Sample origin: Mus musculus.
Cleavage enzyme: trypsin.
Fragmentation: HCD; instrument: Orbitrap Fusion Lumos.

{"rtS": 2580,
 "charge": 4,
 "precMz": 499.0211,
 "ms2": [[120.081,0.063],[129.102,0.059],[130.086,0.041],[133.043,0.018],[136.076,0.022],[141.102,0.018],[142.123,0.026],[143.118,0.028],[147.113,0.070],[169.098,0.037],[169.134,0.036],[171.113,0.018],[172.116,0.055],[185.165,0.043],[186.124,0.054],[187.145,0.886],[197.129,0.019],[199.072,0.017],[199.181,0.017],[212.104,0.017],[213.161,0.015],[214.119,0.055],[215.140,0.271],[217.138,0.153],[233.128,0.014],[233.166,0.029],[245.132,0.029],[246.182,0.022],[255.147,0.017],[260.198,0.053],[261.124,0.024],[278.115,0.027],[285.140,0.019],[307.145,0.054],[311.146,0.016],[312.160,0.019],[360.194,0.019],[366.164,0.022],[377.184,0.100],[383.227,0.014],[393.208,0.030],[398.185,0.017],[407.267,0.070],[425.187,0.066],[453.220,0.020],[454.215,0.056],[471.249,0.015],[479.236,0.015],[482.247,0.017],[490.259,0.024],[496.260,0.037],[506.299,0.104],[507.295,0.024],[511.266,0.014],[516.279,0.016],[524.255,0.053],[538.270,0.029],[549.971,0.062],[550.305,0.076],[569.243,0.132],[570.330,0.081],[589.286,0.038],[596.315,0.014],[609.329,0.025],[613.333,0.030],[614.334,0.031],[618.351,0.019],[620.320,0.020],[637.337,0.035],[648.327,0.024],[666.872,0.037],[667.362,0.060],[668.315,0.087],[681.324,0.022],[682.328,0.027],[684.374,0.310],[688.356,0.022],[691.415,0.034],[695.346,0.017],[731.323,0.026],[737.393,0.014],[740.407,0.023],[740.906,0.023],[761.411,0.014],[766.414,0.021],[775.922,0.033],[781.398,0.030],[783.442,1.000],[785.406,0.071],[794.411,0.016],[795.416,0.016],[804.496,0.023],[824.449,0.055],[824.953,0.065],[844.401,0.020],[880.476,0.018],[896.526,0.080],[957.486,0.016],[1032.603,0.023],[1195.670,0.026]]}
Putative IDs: {"MLTPAFHYDILK[Carbamidomethyl]PYVK": 0.40}
Observed mass: 1992.055 Da
Assigned peaks: 217.138 -> a2; 506.299 -> y4; 550.305 -> y13 3+ isotope; 147.113 -> y1; 824.953 -> y13 2+ isotope; 120.081 -> immonium F; 549.971 -> y13 3+; 129.102 -> y1-H2O; 824.449 -> y13 2+; 130.086 -> y1-NH3; 666.872 -> y10 2+; 496.260 -> b5-H2O; 691.415 -> y5; 775.922 -> y12 2+; 245.132 -> b2; 1195.670 -> y9; 1032.603 -> y8; 740.906 -> y11 2+ isotope; 804.496 -> y6; 740.407 -> y11 2+; 136.076 -> immonium Y; 246.182 -> y2